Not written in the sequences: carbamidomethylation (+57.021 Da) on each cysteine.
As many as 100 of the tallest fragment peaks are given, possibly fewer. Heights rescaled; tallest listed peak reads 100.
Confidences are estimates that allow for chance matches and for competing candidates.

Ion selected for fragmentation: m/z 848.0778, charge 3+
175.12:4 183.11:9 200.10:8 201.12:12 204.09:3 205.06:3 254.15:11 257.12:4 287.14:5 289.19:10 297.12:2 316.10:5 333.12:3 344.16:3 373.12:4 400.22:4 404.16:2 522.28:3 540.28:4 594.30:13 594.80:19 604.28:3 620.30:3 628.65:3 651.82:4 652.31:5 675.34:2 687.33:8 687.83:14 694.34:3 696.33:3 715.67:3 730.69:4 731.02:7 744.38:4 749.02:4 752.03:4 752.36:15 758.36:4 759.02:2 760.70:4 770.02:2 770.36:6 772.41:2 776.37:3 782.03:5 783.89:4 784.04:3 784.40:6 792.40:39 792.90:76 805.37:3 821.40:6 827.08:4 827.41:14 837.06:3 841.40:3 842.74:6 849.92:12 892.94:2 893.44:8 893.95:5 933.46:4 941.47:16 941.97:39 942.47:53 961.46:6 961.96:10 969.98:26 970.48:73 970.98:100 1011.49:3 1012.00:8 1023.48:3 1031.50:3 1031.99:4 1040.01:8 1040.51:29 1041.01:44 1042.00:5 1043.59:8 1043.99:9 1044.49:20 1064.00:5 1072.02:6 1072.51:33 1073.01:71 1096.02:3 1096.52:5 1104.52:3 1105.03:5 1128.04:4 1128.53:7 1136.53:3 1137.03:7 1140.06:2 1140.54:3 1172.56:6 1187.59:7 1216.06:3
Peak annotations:
y(1) +R: 175.12
y(7): 772.41
y(11): 1187.59
y(11) 2+: 594.30
y(12) 2+ +D: 651.82
y(13) 2+ +A: 687.33
y(15) 2+ +PI: 792.40
y(17) 2+ +SN: 892.94
y(18) 2+ +P: 941.47
y(19) 2+ +G: 969.98
y(21) 2+ +GM[+15.9949]: 1072.02
b(2) +LS: 201.12
b(4) +AQ: 400.22
b(6) +GM[+15.9949]: 604.28
b(8) +GP: 758.36
y(15)-NH3 2+: 783.89
y(19)-NH3 2+: 961.46
y(21)-CH4SO 2+: 1040.01
b(2)-H2O: 183.11
b(3)-H2O: 254.15
b(6)-CH4SO: 540.28
y(12) 2+ isotope: 652.31
y(15)-NH3 2+ isotope: 784.40
y(19)-NH3 2+ isotope: 961.96
Assignment: LSAQGM[+15.9949]GPSNPIADNATEAGRAQNR (strong)
PTMs: oxidation on M6 | Molecular formula: C101H168N36O39S | Theoretical neutral mass: 2541.1990 Da | Error: +4.9 ppm | Bond coverage: 11 of 24 | Neutral mass: 2541.212 Da

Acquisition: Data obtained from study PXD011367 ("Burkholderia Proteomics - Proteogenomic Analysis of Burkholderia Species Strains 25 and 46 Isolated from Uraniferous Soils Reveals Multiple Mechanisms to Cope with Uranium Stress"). Taxon: Burkholderia sp. H5.7(2011). The sample: strain: SRS-46; genome: SAMN08567954; material: cells; treatment: untreated (no uranium); dose: 0 µM uranium; time: 1 day; medium: 4 M medium with 0.04% yeast extract. Proteolytic enzyme: trypsin. Run on Q Exactive.